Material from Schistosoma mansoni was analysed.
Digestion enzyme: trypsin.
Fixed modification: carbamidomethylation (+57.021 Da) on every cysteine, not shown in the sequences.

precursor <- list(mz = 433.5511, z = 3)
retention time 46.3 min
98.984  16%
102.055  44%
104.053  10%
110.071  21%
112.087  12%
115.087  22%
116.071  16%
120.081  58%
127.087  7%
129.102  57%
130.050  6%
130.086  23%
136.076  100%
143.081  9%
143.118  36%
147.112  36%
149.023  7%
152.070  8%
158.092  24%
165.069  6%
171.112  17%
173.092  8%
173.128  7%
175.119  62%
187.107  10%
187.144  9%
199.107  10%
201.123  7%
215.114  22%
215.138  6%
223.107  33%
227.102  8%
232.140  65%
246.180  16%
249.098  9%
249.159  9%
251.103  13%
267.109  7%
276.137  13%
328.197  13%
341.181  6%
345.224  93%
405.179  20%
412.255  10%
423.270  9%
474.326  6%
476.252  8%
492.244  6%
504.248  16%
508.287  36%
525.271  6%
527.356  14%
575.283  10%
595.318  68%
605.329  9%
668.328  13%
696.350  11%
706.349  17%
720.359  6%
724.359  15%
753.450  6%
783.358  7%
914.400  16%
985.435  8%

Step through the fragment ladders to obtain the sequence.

Precursor at m/z 433.5511 and 3+, hence neutral mass 1297.631 Da.

y series | from C-terminus | start H2O + H+ (19.018):
y1 175.119: +156.101 = R
y2 232.140: +57.021 = G
y3 345.224: +113.084 = L/I
y4 508.287: +163.063 = Y
y5 595.318: +87.031 = S
y6 724.359: +129.041 = E
From the final y ion to the full peptide (MH+): 574.28 = a gap of unknown composition

The b series goes from the N-terminus, and its starting value is a proton (1.007):
b2 276.137: +275.130 = possibly F + Q, or K + M(+15.99) (order not shown)
b3 405.179: +129.042 = E
b4 504.248: +99.069 = V
b5 575.283: +71.035 = A

Partial sequence: <gap 275.130>EVAESYLGR. I and L are not distinguished.

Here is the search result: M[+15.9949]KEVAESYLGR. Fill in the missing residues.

Gap 275.130 -> M[+15.9949]K (275.130)
The peptide's calculated mass is 1297.634 Da.

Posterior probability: 0.99
Fragment assignments:
136.076: Imm-Y
345.224: y3
595.318: y5
232.140: y2
175.119: y1
102.055: Imm-E
508.287: y4
143.118: internal VA-CO
223.107: internal SY-CO
158.092: y1-NH3
215.114: y2-NH3
405.179: b3
706.349: y6-H2O
171.112: internal VA
504.248: b4
724.359: y6
251.103: internal SY
276.137: b2
328.197: y3-NH3
112.087: Imm-R-NH3
104.053: Imm-M
575.283: b5
476.252: a4
341.181: b3-CH4SO